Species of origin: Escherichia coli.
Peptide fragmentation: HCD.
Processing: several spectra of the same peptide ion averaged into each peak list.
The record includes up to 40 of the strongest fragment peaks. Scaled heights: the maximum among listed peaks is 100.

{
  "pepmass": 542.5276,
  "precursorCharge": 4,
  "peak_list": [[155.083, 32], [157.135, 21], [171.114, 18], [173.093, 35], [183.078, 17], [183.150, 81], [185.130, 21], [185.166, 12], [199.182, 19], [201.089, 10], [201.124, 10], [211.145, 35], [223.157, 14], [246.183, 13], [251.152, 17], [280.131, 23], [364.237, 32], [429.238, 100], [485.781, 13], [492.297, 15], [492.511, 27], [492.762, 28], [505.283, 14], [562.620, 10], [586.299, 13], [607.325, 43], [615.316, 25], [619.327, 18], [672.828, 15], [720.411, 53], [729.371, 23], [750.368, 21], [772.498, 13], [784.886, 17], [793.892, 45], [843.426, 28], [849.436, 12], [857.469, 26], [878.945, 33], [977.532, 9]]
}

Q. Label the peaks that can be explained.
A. 246.18 y(2) +VK | 505.28 y(4) +MQ | 619.33 y(5) +N | 750.37 y(6) +M | 849.44 y(7) +V | 977.53 y(8) +K | 615.32 y(10)++ +HD | 672.83 y(11)++ +D | 729.37 y(12)++ +L | 793.89 y(13)++ +E | 843.43 y(14)++ +V | 562.62 y(14)+++ | 878.95 y(15)++ +A | 586.30 y(15)+++ | 492.51 y(17)++++ +PL | 201.09 b(2) +EA | 784.89 y(13)-H2O++ | 183.08 b(2)-H2O | 280.13 b(3)-H2O | 173.09 a(2) | 492.76 y(17)++++ isotope

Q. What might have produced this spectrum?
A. EAPLAVELDHDKVMNMQVK
P(correct): 0.99